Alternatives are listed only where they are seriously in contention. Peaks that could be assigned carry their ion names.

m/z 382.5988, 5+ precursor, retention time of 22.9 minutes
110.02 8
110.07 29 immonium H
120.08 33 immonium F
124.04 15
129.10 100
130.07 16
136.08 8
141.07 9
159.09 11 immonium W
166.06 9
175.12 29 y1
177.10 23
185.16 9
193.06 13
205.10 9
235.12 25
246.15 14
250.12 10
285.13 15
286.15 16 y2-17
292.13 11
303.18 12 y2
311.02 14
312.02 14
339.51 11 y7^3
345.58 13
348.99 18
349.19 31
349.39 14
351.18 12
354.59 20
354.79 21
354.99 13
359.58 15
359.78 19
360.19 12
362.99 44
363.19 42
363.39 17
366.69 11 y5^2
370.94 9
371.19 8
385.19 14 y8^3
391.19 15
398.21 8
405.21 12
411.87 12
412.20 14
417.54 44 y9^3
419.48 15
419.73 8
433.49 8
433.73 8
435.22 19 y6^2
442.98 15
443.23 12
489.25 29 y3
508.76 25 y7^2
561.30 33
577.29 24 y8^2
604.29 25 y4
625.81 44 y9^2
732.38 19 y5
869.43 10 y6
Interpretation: NGM(ox)VLKPHFHKDWQR (high, 99%)
PTMs: oxidation on M3
Monoisotopic mass: 1907.9577 Da
Mass error: -0.0 ppm
Explained intensity: 34%
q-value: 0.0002
Protein match: Large ribosomal subunit protein eL13 (RPL13, P26373)
Protein positions: 6-20
Observed mass: 1907.958 Da

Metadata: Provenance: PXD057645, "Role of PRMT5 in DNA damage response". Organism: Homo sapiens. Sample conditions: treatment: untreated. Digestion protease: trypsin. Data were collected with HCD fragmentation on Orbitrap Exploris 240.